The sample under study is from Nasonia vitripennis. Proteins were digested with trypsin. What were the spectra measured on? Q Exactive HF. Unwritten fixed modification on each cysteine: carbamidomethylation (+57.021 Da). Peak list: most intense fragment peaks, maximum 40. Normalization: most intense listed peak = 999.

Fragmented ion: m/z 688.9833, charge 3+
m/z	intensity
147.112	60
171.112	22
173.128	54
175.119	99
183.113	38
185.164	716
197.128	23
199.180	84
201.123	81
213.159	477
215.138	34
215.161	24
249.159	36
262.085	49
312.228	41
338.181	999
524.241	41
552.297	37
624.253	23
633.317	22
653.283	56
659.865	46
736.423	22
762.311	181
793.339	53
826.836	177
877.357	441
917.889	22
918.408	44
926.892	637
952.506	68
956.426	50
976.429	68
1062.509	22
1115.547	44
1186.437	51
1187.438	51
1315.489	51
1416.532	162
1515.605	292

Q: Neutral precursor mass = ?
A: 2063.928 Da, the result of (m/z minus 1.00728) times 3.

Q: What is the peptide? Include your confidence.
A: LVVTEFECYRDEADYR (99%)

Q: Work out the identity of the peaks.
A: 175.12 is y1; 338.18 is y2; 524.24 is y4; 653.28 is y5; 624.25 is y9^2+; 762.31 is y11^2+; 826.84 is y12^2+; 877.36 is y13^2+; 926.89 is y14^2+; 976.43 is y15^2+; 213.16 is b2; 312.23 is b3; 917.89 is y14-H2O^2+; 185.16 is a2; 173.13 is int VT-CO; 183.11 is int VT-H2O; 201.12 is int VT

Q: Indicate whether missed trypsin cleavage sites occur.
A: Count: 1. Location: after R10.

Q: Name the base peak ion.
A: Peak at m/z 338.181, assigned y2: the last 2 residues (YR), charge 1+.